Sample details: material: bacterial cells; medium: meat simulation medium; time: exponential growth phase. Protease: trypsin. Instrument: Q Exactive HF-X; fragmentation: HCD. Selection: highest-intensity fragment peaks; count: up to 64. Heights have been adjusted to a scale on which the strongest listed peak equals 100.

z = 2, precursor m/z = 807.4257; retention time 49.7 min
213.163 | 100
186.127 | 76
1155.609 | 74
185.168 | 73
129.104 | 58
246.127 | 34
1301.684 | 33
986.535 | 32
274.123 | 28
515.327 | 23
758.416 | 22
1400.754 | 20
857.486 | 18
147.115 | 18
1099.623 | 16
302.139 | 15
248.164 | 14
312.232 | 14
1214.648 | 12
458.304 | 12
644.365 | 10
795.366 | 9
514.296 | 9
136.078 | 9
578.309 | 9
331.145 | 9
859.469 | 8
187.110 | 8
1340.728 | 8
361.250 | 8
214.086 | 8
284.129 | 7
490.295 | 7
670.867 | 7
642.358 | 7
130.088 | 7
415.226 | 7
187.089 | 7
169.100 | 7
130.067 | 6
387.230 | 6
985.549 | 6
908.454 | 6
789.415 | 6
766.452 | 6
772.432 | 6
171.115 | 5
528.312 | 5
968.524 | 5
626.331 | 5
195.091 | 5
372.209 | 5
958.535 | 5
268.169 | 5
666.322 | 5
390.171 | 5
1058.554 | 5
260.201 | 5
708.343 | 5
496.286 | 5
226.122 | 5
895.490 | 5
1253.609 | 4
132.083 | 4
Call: SWGKPYEYLELTK (very strong)
Modifications: none; Molecular formula: C77H112N16O22; Theoretical neutral mass: 1612.8137 Da; Precursor mass error: +14.3 ppm; Intensity explained: 35%; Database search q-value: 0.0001; Protein's organism: Brochothrix thermosphacta; Order not fixed by the main ion series: S1-W2, Y8-L9
Labelled peaks: y1-H2O 129.104 | y1-NH3 130.088 | immonium Y 136.078 | y1 147.115 | a2 246.127 | y2 248.164 | b2 274.123 | b3 331.145 | y3 361.250 | int. WGK 372.209 | int. PYE 390.171 | y4 490.295 | y9++ 578.309 | y10++ 642.358 | int. PYEYL 666.322 | y11++ 670.867 | y6 766.452 | int. PYEYLE 795.366 | y7 895.490 | y8 1058.554 | y9 1155.609 | b10 1253.609 | y11 1340.728
Looks chimeric with: LVVSDIQVNEGPTLK (2+), giving b2 213.163 | y2 260.201 | b3 312.232 | y4 458.304 | b5 514.296 | y5 515.327 | y7 758.416 | y8 857.486 | y9 985.549